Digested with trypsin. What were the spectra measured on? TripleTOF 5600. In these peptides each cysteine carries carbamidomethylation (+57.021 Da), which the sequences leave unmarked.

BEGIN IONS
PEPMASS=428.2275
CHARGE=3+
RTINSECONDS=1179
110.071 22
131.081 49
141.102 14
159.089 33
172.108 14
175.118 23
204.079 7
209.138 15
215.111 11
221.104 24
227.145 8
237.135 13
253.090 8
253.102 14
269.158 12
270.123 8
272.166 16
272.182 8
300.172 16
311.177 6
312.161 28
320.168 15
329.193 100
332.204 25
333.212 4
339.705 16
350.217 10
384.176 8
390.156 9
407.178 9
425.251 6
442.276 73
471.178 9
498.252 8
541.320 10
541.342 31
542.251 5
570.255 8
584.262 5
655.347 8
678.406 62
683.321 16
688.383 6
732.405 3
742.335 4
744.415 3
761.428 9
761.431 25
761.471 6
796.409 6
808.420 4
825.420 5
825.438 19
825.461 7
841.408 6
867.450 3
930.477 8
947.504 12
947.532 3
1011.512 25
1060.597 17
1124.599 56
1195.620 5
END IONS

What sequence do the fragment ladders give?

The neutral mass of the precursor (m/z 428.2275, 3+) is 1281.661 Da.

y-ion ladder, read starting at the C-terminus, from H2O plus a proton (19.018):
y1 175.118: +156.100 = R
y3 329.193: +154.075 = a gap consistent with G + P
y4 442.276: +113.083 = L/I
y5 541.342: +99.066 = V
y6 678.406: +137.064 = H
y7 825.438: +147.032 = M(+15.99)
y8 1011.512: +186.074 = W
y9 1124.599: +113.087 = L/I
y10 1195.620: +71.021 = A
Between the last y ion and the whole peptide (MH+): 87.05 = S

Stepping through the b ions from the N-terminus, beginning from a proton (1.007):
b ion 272.166: +271.159 = an unread stretch
b ion 742.335: +470.169 = an unread stretch
b ion 841.408: +99.073 = V

Together the steps give SALWM[+15.9949]HVL(154.075 Da)R, with each open stretch written as its mass. Leu and Ile weigh the same, so both are written L.

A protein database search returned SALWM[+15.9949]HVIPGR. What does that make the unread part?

Gap 154.075 -> PG (154.074)
Whole peptide: calculated 1281.665 Da, measured 1281.661.

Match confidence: near certain, 99%
Assigned peaks:
329.193	y3
442.276	y4
678.406	y6
1124.599	y9
131.081	a2
541.342	y5
312.161	y3-NH3
1011.512	y8
761.431	y7-CH4SO
175.118	y1
110.071	immonium H
825.438	y7
1060.597	y9-CH4SO
339.705	y6++
300.172	LW internal
272.166	b3
209.138	HV-CO internal
237.135	HV internal
215.111	y2-NH3
350.217	HVI internal
471.178	WM[+15.9949]H internal
570.255	WM[+15.9949]HV internal
311.177	y3-H2O
841.408	b7
425.251	y4-NH3
584.262	LWM[+15.9949]H internal
1195.620	y10
742.335	b6
808.420	y7-NH3